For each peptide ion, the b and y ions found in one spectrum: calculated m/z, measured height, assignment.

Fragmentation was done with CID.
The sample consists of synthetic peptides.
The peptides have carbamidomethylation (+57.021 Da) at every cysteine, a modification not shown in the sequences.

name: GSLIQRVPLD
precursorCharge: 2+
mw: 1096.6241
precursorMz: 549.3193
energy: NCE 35
m/z  Intensity  assignment
247.13  2  y2
258.14  4  b3
344.18  62  y3
371.23  7  b4
420.75  7  y7^2
426.26  6  b8^2
443.25  7  y4
477.29  7  y8^2
482.80  48  b9^2
499.29  4  b5
520.81  9  y9^2
599.35  11  y5
655.39  8  b6
727.41  25  y6
754.46  100  b7
840.49  7  y7
851.51  1  b8

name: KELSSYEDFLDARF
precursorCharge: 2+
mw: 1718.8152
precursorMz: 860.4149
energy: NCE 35
m/z  Intensity  assignment
258.14  2  b2
322.19  4  y2
371.23  8  b3
393.22  90  y3
458.26  4  b4
476.72  1  b8^2
508.25  15  y4
545.29  3  b5
621.34  10  y5
664.31  1  b11^2
708.36  10  b6
731.85  2  y12^2
768.40  67  y6
777.88  27  b13^2
796.37  3  y13^2
837.40  18  b7
883.43  24  y7
952.43  50  b8
1012.47  23  y8
1099.49  8  b9
1175.54  27  y9
1212.58  18  b10
1262.57  32  y10
1327.61  100  b11
1349.60  40  y11
1398.64  2  b12
1462.68  26  y12
1591.73  18  y13

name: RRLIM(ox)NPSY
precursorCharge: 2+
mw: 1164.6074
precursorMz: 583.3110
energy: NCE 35
m/z  Intensity  assignment
182.08  18  y1
269.11  15  y2
270.19  5  b4^2
313.21  21  b2
343.71  5  b5^2
366.17  90  y3
400.73  100  b6^2
426.29  13  b3
449.26  13  b7^2
480.21  28  y4
492.77  97  b8^2
505.26  5  y8^2
539.38  21  b4
627.24  8  y5
686.41  13  b5
740.33  5  y6
800.46  15  b6
853.41  10  y7
984.54  10  b8
1009.51  5  y8

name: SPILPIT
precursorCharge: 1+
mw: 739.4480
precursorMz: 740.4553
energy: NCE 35
m/z  Intensity  assignment
233.15  1  y2
298.18  31  b3
330.20  100  y3
411.26  95  b4
443.29  30  y4
508.31  12  b5
556.37  2  y5
621.40  75  b6
653.42  1  y6

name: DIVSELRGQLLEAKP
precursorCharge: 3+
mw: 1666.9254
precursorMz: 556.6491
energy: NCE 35
m/z  Intensity  assignment
229.12  16  b2
315.20  2  y3
328.19  7  b3
407.23  2  b7^2
415.22  2  b4
444.25  5  y4
499.77  4  b9^2
506.30  4  y9^2
544.26  2  b5
562.84  4  y10^2
612.85  7  b11^2
627.36  5  y11^2
657.35  1  b6
670.41  49  y6
677.37  4  b12^2
712.89  7  b13^2
720.41  100  y13^2
776.96  28  y14^2
855.49  2  y8
998.53  2  b9
1111.61  1  b10
1224.69  1  b11
1424.77  2  b13

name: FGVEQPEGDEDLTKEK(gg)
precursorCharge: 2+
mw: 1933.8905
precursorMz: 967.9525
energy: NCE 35
m/z  Intensity  assignment
304.17  2  b3
390.20  4  y2
433.21  7  b4
518.29  11  y3
561.27  15  b5
619.34  14  y4
687.82  9  y11^2
732.43  12  y5
751.85  3  y12^2
787.36  5  b7
816.37  5  y13^2
844.38  1  b8
847.45  8  y6
865.91  5  y14^2
894.42  3  y15^2
959.41  5  b9
976.49  7  y7
1088.45  2  b10
1091.52  4  y8
1148.54  18  y9
1203.48  6  b11
1277.59  3  y10
1316.56  4  b12
1374.64  100  y11
1417.61  4  b13
1502.70  2  y12
1545.71  5  b14
1631.74  1  y13
1674.75  4  b15

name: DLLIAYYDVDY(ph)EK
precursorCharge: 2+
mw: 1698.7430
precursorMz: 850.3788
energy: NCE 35
m/z  Intensity  assignment
276.16  2  y2
342.20  24  b3
455.29  17  b4
519.19  19  y3
526.32  22  b5
623.24  1  y9^2
634.21  20  y4
679.78  7  y10^2
689.39  31  b6
733.28  16  y5
736.32  14  y11^2
792.87  5  y12^2
967.48  6  b8
1011.37  61  y7
1066.55  15  b9
1174.43  68  y8
1181.57  14  b10
1245.47  100  y9
1358.56  26  y10
1424.60  7  b11
1471.64  2  y11
1553.64  5  b12

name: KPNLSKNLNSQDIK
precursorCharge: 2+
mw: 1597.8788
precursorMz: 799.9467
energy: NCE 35
m/z  Intensity  assignment
260.20  14  y2
340.20  3  b3
375.22  3  y3
409.22  2  y7^2
448.27  2  b8^2
453.28  11  b4
466.25  3  y8^2
503.28  3  y4
505.29  5  b9^2
530.29  3  y9^2
540.31  11  b5
573.81  6  y10^2
590.31  11  y5
612.84  3  b11^2
630.35  3  y11^2
668.41  11  b6
670.35  59  b12^2
687.37  24  y12^2
704.36  18  y6
726.89  30  b13^2
735.90  50  y13^2
782.45  100  b7
817.44  11  y7
895.54  8  b8
931.48  20  y8
1009.58  9  b9
1059.58  14  y9
1096.61  5  b10
1146.61  17  y10
1224.67  6  b11
1259.70  12  y11
1339.70  29  b12
1373.74  8  y12
1452.78  5  b13
1470.79  5  y13